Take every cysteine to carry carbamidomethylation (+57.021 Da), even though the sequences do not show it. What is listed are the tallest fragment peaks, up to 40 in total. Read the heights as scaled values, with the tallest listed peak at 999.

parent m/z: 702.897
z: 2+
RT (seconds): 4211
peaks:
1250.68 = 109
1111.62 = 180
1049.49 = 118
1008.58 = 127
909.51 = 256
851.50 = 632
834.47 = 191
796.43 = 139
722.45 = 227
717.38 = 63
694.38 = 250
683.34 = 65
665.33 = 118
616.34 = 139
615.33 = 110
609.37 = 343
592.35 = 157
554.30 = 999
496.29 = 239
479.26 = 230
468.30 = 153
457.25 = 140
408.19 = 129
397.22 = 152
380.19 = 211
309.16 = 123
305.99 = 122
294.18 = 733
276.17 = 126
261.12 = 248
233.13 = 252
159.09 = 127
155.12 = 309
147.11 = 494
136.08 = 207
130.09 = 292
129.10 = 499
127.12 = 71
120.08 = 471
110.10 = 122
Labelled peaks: immonium F at 120.08; a1 at 127.12; y1-H2O at 129.10; y1-NH3 at 130.09; immonium Y at 136.08; y1 at 147.11; b1 at 155.12; int PY-CO at 233.13; int PY at 261.12; y2-H2O at 276.17; y2 at 294.18; b3-NH3 at 309.16; b4-NH3 at 380.19; b4 at 397.22; int PYF at 408.19; y3 at 457.25; a5 at 468.30; b5-NH3 at 479.26; b5 at 496.29; y4 at 554.30; b6-NH3 at 592.35; b6 at 609.37; y5-H2O at 665.33; y5 at 683.34; prec-NH3²⁺ at 694.38; b7 at 722.45; y6 at 796.43; b8-NH3 at 834.47; b8 at 851.50; y7 at 909.51; y8 at 1008.58; b10 at 1111.62; y11 at 1250.68
Proposed peptides:
#1 [Delta:H(2)C(2)]-KGNAVLLEPYFK | strong, 90%
PTMs: an acetaldehyde adduct on the N-terminus; Intensity explained: 92%; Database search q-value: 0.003; Source protein: Elongation factor G (fusA, Q18CF4); Taxon: Clostridioides difficile; Observed mass: 1403.779 Da

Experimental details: The material is from Clostridioides difficile 630. The study characterises CotL, a spore coat protein of Clostridioides difficile needed for assembly of the spore coat and exosporium. Shotgun proteomics of purified spores was used to identify spore proteins. Only one run, from strain 630 spores, is deposited here. Recorded for this sample: strain: 630; material: spores; extract: total spore proteins, urea 8 M. The protease used was trypsin. These are HCD spectra acquired on Q Exactive HF.